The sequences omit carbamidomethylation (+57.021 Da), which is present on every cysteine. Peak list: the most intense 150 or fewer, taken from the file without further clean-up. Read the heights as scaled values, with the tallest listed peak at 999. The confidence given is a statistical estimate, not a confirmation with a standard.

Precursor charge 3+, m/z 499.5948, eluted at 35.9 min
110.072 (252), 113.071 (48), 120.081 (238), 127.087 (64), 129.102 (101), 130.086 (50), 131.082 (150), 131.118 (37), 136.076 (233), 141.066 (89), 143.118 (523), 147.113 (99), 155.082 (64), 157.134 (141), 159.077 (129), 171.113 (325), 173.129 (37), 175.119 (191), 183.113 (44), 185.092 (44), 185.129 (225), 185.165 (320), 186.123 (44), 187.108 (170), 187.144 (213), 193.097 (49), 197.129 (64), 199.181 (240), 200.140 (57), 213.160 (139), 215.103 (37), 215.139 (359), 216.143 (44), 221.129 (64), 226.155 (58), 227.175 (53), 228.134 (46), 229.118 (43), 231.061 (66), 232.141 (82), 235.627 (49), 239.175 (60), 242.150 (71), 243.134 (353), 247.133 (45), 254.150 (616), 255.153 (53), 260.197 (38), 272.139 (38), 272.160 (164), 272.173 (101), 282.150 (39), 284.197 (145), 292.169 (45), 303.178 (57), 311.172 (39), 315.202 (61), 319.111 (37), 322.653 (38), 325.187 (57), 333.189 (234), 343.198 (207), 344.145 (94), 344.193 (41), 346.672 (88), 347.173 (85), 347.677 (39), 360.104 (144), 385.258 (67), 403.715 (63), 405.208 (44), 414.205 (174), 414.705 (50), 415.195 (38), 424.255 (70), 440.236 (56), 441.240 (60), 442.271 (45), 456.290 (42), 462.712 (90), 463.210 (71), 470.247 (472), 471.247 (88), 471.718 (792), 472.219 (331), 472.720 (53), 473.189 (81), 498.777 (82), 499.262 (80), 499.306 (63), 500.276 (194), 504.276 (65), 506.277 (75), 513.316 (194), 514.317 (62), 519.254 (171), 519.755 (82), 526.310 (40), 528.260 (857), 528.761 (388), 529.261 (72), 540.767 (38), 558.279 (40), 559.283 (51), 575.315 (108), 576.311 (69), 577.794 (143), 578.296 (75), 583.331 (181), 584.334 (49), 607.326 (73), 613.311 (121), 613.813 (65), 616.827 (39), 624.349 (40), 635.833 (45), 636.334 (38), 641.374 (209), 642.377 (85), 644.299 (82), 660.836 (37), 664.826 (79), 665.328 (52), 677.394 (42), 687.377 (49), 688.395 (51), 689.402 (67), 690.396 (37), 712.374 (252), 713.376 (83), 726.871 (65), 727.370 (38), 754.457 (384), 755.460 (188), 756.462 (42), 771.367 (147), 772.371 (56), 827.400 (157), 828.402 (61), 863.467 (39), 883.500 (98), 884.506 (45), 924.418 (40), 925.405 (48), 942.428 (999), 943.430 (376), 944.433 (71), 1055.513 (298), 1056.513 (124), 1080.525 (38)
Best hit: GTLAVLN[Deamidated]DEIHTGR
Confidence: 99%
Formula: C63H105N19O23; Monoisotopic mass: 1495.7631 Da; Precursor mass error: -0.3 ppm; Matched intensity: 66%; Cleavages seen: 12 of 13; Stretches of unproven order: G1-T2
Peak labels:
- y8, 942.43
- y9++, 528.26
- y8++, 471.72
- b3-H2O, 254.15
- int. AV-CO, 143.12
- y4, 470.25
- y9++ iso1, 528.76
- y8 iso1, 943.43
- int. TL, 215.14
- int. EI, 243.13
- y8++ iso1, 472.22
- int. AV, 171.11
- int. VL-CO, 185.17
- y9, 1055.51
- imm(H), 110.07
- y6, 712.37
- y3, 333.19
- int. LA, 185.13
- int. TL-CO, 187.14
- b4, 343.20
- y1, 175.12
- y5, 583.33
- y7++, 414.21
- y9-H2O++, 519.25
- b3, 272.16
- y7, 827.40
- a2, 131.08
- int. LAV, 284.20
- int. N[Deamidated]DE, 360.10
- y10++, 577.79
- int. LA-CO, 157.13
- int. VL, 213.16
- b2, 159.08
- y9 iso1, 1056.51
- y11++, 613.31
- int. LN[Deamidated]D, 344.15
- y8-H2O++, 462.71
- b2-H2O, 141.07
- y4 iso1, 471.25
- y6 iso1, 713.38
- y2, 232.14
- y9-H2O++ iso1, 519.76
- int. LN[Deamidated]DE, 473.19
- y10++ iso1, 578.30
- y9++ iso2, 529.26
- y8 iso2, 944.43
- y8-H2O++ iso1, 463.21
- b5-H2O, 424.26
- int. N[Deamidated]D, 231.06
- y11++ iso1, 613.81
- int. TL-H2O, 197.13
- a4, 315.20
- y7 iso1, 828.40
- b4-H2O, 325.19
- y8++ iso2, 472.72
- b3-H2O iso1, 255.15
- y7++ iso1, 414.71
- y5 iso1, 584.33
- y4++, 235.63
- y8-NH3, 925.41
- y5++, 292.17
- b5, 442.27
- int. TL iso1, 216.14
- int. LN[Deamidated], 229.12
- y8-H2O, 924.42

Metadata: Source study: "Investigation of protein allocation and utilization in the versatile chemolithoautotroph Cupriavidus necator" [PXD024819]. Source organism: Cupriavidus necator H16. Experimental condition: strain: H16 (DSM 428); genome: GCA_000009285.2; material: whole cells; setting: chemostat steady state; medium: minimal medium, ammonium limitation (fructose carbon source); dilution rate: 0.25 per hour. Digestion protease: trypsin. Precursors were fragmented using HCD; instrument: Q Exactive HF.